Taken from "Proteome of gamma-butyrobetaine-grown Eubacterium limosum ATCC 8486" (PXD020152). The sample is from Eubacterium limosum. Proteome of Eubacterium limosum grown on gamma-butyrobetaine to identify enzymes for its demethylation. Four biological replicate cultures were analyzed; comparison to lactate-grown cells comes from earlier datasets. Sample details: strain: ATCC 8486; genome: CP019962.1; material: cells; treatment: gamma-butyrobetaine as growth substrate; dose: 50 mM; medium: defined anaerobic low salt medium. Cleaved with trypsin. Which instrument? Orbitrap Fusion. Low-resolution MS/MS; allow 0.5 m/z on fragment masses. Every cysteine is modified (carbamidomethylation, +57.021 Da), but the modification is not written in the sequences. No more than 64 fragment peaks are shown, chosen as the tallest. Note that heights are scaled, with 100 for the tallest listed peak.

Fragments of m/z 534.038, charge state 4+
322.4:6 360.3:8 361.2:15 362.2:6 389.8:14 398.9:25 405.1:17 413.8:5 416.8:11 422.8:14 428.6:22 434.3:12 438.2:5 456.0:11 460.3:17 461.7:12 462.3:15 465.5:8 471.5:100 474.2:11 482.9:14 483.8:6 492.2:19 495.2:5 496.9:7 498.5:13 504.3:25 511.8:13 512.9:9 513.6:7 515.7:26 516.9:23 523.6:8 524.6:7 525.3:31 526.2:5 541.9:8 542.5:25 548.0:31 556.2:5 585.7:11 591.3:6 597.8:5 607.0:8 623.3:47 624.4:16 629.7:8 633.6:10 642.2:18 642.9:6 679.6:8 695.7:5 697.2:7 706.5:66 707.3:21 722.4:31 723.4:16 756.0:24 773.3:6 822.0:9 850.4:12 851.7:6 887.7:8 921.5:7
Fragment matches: y3 = 361.2, y4 = 460.3, y5 = 623.3, y6 = 722.4, y7 = 850.4, y8 = 921.5, y9++ = 511.8, y14+++ = 548.0, b5 = 492.2, b9++ = 482.9, b10++ = 556.2, b12++ = 642.2, b13++ = 706.5, b13+++ = 471.5, b14++ = 756.0, b11-H2O++ = 597.8, y5 isotope = 624.4, y6 isotope = 723.4
Possible sequences:
1. PGSIHPHTHFTAQVYVLTK 99%
PTMs: none
Monoisotopic mass: 2132.1167 Da
Share of listed intensity explained: 47%
Residues the ladder does not order: P1-H5, P6-H9, L17-K19